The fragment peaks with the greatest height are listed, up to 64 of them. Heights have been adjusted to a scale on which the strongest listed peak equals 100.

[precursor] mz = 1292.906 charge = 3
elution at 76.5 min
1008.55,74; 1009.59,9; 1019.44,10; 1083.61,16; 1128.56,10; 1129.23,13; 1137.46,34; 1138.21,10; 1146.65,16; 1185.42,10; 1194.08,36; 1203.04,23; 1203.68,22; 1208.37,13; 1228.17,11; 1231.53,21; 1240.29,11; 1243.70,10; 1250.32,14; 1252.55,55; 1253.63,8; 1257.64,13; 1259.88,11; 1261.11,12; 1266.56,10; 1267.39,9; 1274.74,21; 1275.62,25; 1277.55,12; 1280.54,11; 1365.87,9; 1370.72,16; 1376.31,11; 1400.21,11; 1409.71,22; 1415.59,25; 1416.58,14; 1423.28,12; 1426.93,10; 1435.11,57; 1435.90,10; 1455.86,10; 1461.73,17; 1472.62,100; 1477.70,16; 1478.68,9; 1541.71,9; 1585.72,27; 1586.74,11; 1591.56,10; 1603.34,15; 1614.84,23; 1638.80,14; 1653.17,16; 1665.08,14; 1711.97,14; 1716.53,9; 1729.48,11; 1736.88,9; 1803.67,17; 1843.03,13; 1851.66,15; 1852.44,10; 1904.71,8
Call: AGTSVGVVDMDKDWSYNFTSMLGYDEPDFTELMR (99%)
Formula: C170H250N40O58S3 | Theoretical neutral mass: 3875.7005 Da | Intensity explained: 58% | Backbone bonds with an ion: 14 of 33 | Measured neutral mass: 3875.696 Da | Order not fixed by the main ion series: A1-V7, V8-D11, K12-D13, S15-Y16, N17-F18, S20-M21, P27-F29, T30-R34
Fragment ions:
y8 1008.55
y8 iso1 1009.59
y18^2 1083.61
y9 1137.46
b21^2 1146.65
b22-H2O^2 1194.08
b22^2 1203.04
b23^2 1231.53
y10 1252.55
y10 iso1 1253.63
b13 1275.62
b25^2 1370.72
y11 1415.59
y11 iso1 1416.58
y23^2 1423.28
b26^2 1435.11
b14 1461.73
y12 1472.62
y13 1585.72
y13 iso1 1586.74
b29^2 1614.84
y27^2 1653.17
y15 1803.67
y16 1904.71

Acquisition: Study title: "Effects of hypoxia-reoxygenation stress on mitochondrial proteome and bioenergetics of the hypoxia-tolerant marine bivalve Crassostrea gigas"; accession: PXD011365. This sample is of Magallana gigas origin. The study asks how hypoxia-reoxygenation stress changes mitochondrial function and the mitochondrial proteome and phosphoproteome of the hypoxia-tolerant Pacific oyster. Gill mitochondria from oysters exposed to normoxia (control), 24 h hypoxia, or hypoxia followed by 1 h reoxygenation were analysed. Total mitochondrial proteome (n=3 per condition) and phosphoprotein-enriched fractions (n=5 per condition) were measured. The sample: material: gill mitochondria. The enzyme used for digestion was trypsin. The fragmentation method was CID. The fragment scans are low resolution (about ±0.5 m/z).